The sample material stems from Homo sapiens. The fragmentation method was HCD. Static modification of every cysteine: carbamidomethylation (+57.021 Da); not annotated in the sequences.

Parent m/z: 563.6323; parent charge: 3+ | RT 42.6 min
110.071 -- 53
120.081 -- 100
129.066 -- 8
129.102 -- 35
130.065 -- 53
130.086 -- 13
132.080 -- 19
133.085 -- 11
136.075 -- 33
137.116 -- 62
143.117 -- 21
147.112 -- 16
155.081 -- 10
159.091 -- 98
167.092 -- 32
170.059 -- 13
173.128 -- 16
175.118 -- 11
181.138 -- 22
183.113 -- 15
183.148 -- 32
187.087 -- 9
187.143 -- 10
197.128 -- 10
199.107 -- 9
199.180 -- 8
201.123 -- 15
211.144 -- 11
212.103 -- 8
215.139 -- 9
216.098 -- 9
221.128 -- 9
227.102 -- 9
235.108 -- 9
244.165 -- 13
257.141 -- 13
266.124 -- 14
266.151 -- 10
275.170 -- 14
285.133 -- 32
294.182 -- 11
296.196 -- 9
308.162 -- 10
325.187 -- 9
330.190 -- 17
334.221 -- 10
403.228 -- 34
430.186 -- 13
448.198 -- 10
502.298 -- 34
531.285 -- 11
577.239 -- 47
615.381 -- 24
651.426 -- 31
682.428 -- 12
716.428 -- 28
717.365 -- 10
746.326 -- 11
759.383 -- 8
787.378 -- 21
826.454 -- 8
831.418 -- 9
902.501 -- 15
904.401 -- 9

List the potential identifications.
{"HFYQ[Deamidated]PIWTLVGAGAK": "99%"}

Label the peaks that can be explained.
imm(H) at 110.071; imm(F) at 120.081; internal GA at 129.066; y1-H2O+ at 129.102; y1-NH3+ at 130.086; imm(Y) at 136.075; y1+ at 147.112; imm(W) at 159.091; internal PI-CO at 183.148; internal TL-CO at 187.143; internal TL-H2O at 197.128; internal Q[Deamidated]P-CO at 199.107; y2-NH3+ at 201.123; internal PI at 211.144; internal TL at 215.139; internal Q[Deamidated]P at 227.102; a2+ at 257.141; y3+ at 275.170; b2+ at 285.133; y5+ at 403.228; b3-H2O+ at 430.186; b3+ at 448.198; y6+ at 502.298; b4+ at 577.239; y7+ at 615.381; y8+ at 716.428; a6+ at 759.383; b6+ at 787.378; y9+ at 902.501

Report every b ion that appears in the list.
b2, b3, b4 and b6.

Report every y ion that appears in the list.
y1, y3, y5, y6, y7, y8 and y9.

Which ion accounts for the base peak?
m/z 120.081 is assigned as imm(F), that is, the immonium ion of phenylalanine.